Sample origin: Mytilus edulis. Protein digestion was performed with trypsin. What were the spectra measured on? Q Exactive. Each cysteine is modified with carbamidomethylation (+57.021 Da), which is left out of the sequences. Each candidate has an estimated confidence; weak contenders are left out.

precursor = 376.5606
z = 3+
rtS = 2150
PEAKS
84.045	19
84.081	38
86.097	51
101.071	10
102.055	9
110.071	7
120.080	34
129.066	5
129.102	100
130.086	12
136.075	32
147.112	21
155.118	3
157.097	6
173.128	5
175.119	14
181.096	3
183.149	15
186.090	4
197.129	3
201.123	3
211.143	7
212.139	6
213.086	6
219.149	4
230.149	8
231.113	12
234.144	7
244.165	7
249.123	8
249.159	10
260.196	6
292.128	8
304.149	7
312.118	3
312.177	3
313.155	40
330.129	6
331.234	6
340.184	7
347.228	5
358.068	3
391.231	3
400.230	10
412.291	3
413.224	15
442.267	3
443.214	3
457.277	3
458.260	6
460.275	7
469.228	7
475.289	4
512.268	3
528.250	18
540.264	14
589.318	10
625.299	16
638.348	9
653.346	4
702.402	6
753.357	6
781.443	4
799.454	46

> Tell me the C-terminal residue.
It is lysine (K).

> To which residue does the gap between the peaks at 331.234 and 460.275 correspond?
The spacing comes out at 129.041. That corresponds to glutamate (E), residue mass 129.043.

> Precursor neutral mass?
With 1.00728 as the proton mass, (m/z − 1.00728) × 3 = 1126.660 Da.

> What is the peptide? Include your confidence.
VTKPIEEALK
P(correct): 99%

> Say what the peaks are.
| m/z | ion |
|---|---|
| 129.102 | y1-18 |
| 86.097 | immonium L/I |
| 799.454 | y7 |
| 84.081 | immonium K-17 |
| 147.112 | y1 |
| 84.045 | immonium E-18 |
| 540.264 | int PIEEA |
| 130.086 | y1-17 |
| 400.230 | y7^2 |
| 589.318 | y5 |
| 102.055 | immonium E |
| 460.275 | y4 |
| 469.228 | int PIEE |
| 340.184 | int PIE |
| 330.129 | int EEA |
| 331.234 | y3 |
| 260.196 | y2 |
| 702.402 | y6 |
| 173.128 | a2 |
| 653.346 | int PIEEAL |
| 781.443 | y7-18 |
| 201.123 | b2 |
| 312.118 | int EEA-18 |
| 442.267 | y4-18 |
| 443.214 | int IEEA |